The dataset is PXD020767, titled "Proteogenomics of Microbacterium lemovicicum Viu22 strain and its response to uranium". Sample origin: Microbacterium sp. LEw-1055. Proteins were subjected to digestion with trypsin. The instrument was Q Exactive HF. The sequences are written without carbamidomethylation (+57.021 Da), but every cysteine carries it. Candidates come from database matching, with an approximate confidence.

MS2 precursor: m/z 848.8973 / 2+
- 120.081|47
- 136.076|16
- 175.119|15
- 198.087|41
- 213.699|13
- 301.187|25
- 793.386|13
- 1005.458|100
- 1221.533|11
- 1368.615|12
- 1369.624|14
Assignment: GTGLFTDPDASETMVR (very likely)
Modified residues: none | Elemental formula: C71H113N19O27S | Precursor error: +1.6 ppm | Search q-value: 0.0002 | Observed mass: 1695.780 Da
Explained peaks: {"y1": 175.119, "y7": 793.386, "y9": 1005.458, "y11": 1221.533, "y12": 1368.615, "b3-H2O": 198.087, "Imm-F": 120.081, "y12 M+1": 1369.624}